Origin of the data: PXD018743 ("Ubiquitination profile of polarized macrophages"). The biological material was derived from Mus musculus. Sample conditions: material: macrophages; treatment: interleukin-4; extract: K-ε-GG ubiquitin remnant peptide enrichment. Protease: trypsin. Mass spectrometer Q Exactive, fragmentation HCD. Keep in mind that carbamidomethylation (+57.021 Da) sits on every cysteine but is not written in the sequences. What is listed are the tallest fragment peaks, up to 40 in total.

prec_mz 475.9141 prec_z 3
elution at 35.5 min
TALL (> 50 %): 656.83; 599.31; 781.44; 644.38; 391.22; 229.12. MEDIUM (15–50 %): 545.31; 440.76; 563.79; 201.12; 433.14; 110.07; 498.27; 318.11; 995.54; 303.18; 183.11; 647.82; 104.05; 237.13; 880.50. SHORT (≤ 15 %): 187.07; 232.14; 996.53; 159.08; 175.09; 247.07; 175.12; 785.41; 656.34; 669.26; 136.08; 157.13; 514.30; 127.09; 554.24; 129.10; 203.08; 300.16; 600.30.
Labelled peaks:
- 175.12: y1 +R
- 232.14: y2 +G
- 303.18: y3 +A
- 545.31: y4 +K(+114.04)
- 644.38: y5 +V
- 781.44: y6 +H
- 391.22: y6^2
- 880.50: y7 +V
- 440.76: y7^2
- 995.54: y8 +D
- 498.27: y8^2
- 563.79: y9^2 +M
- 599.31: y10^2 +A
- 656.83: y11^2 +D
- 229.12: b2 +ID
- 300.16: b3 +A
- 647.82: y11-18^2
- 201.12: a2
- 159.08: internal-DA-28
- 175.09: internal-AM-28
- 187.07: internal-DA
- 203.08: internal-AM
- 237.13: internal-VH
- 247.07: internal-MD
- 318.11: internal-DAM
- 433.14: internal-DAMD
- 104.05: imm. M
- 110.07: imm. H
Matches:
- IDAMDVHVK(+114.04)AGR [0.99]
PTMs: a diglycine remnant of ubiquitin on K9 | Formula: C59H100N20O19S | Calculated monoisotopic mass: 1424.7194 Da | Precursor error: +0.7 ppm | Source protein: Prolow-density lipoprotein receptor-related protein 1 (Lrp1, Q91ZX7) | Taxon: Mus musculus | Stretches of unproven order: none